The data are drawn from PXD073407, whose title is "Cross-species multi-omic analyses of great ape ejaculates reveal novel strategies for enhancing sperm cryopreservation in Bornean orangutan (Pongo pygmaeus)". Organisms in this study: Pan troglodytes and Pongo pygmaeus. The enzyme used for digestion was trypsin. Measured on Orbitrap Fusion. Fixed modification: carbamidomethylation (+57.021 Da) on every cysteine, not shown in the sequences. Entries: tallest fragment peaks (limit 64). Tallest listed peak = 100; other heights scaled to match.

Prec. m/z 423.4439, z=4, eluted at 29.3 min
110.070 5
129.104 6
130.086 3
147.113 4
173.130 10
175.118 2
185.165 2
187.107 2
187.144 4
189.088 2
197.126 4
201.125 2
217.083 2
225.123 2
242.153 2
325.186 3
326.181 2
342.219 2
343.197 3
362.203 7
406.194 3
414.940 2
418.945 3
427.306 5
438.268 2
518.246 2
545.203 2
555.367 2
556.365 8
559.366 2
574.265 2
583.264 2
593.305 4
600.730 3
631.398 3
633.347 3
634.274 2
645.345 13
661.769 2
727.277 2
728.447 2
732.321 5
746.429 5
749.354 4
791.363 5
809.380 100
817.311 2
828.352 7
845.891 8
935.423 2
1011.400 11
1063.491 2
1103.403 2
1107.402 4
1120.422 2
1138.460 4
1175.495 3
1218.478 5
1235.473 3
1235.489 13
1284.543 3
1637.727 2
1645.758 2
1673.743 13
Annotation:
147.113	y1 +K
362.203	y3 +SQ
1138.460	y9
1235.489	y10 +P
242.153	b2 +QI
343.197	b3 +T
935.423	b8
1063.491	b9 +Q
129.104	y1-18
130.086	y1-17
1120.422	y9-18
1218.478	y10-17
225.123	b2-17
325.186	b3-18
438.268	b4-18
1175.495	b10-17
418.945	parent-18(4+)
845.891	parent(2+)
110.070	immonium H
First choice: QITIPSQEQEHSQK, carrying a calcium ion in place of two protons (+37.947 Da) at an undetermined site (fairly confident)
Observed mass: 1689.746 Da